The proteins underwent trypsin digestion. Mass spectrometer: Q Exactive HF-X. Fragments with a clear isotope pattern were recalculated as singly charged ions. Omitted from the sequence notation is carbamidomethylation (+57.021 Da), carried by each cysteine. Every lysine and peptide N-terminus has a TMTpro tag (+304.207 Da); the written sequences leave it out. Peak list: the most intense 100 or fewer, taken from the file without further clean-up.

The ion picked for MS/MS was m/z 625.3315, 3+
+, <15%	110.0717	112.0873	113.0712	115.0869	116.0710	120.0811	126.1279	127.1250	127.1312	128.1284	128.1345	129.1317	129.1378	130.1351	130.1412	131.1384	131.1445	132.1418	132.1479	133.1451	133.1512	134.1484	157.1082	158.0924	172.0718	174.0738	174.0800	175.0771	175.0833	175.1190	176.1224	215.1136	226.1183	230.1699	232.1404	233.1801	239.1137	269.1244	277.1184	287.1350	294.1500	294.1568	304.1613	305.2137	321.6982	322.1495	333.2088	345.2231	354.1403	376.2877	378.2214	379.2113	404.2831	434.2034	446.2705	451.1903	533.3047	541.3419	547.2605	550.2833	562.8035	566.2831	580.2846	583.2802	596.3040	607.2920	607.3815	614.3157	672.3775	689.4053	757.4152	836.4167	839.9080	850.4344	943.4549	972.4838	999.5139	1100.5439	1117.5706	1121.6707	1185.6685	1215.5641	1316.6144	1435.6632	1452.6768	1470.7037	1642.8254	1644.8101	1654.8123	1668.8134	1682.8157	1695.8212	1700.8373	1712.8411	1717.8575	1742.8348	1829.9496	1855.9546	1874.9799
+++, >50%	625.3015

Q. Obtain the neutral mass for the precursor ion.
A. The expression (m/z − 1.00728) × 3 evaluates to 1872.973 Da.

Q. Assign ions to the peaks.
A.
* 110.0717 = imm(H)
* 112.0873 = imm(R-NH3)
* 126.1279 = reporter ion
* 127.1250 = reporter ion
* 127.1312 = reporter ion
* 128.1284 = reporter ion
* 128.1345 = reporter ion
* 129.1317 = reporter ion
* 129.1378 = reporter ion
* 130.1351 = reporter ion
* 130.1412 = reporter ion
* 131.1384 = reporter ion
* 131.1445 = reporter ion
* 132.1418 = reporter ion
* 132.1479 = reporter ion
* 133.1451 = reporter ion
* 133.1512 = reporter ion
* 134.1484 = reporter ion
* 157.1082 = y1-H2O
* 158.0924 = y1-NH3
* 175.1190 = y1
* 176.1224 = y1 13C
* 215.1136 = y2-NH3
* 232.1404 = y2
* 305.2137 = whole tag
* 321.6982 = b3^2
* 345.2231 = y3
* 354.1403 = HTD internal
* 376.2877 = a1
* 379.2113 = b4^2
* 404.2831 = b1
* 446.2705 = y4
* 533.3047 = y5
* 541.3419 = b2
* 550.2833 = y10-H2O^2
* 672.3775 = y6-NH3
* 689.4053 = y6
* 757.4152 = b4
* 850.4344 = b13^2
* 972.4838 = y9-NH3
* 999.5139 = b6
* 1100.5439 = y10-NH3
* 1117.5706 = y10
* 1215.5641 = y11-NH3
* 1316.6144 = y12-NH3
* 1470.7037 = y13

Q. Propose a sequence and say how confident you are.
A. VHTDQNAN[+0.9840]RSTLGR, 0.99

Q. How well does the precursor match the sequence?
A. m/z calculated: 625.3315. Resulting error: 0.0 ppm.

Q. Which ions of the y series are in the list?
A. y1, y2, y3, y4, y5, y6, y10 and y13.